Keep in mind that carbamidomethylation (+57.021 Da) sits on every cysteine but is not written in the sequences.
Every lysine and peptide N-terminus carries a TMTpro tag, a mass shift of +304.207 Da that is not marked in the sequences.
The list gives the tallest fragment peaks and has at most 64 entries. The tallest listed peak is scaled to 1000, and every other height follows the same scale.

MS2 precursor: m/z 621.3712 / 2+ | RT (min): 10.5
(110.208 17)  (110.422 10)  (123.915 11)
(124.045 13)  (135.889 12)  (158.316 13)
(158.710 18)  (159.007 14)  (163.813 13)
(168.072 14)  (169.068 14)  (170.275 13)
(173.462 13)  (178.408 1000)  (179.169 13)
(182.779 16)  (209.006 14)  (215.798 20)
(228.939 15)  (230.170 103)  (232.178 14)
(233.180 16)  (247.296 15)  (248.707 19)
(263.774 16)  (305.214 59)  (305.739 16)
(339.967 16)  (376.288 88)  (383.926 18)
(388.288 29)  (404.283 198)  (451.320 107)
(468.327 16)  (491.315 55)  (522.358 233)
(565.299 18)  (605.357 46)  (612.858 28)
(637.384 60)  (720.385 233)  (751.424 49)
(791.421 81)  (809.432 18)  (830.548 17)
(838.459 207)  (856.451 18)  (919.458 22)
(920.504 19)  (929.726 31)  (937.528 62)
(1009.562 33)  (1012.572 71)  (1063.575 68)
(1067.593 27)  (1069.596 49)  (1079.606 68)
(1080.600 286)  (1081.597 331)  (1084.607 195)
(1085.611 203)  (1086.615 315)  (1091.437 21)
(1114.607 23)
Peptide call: VSGGGEK - leaning
Neutral mass: 1240.728 Da
Matched peaks: 305.214 whole tag; 376.288 a1; 404.283 b1; 451.320 y1; 491.315 b2; 605.357 b4; 612.858 precursor-NH3^2; 637.384 y3; 751.424 y5; 791.421 b6; 838.459 y6

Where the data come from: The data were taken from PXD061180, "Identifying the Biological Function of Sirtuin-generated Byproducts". The sample material stems from Homo sapiens. The sample: strain: HCT116; material: cell lysate; extract: soluble fraction after 48-58 °C heat gradient; multiplexed treatments: water control, O-acetyl-ADP-ribose, ADP-ribose, nicotinamide, NAD, AMP (1 mM each). The digestion used trypsin. Mass spectrometer: Orbitrap Fusion Lumos. Fragmentation method: HCD.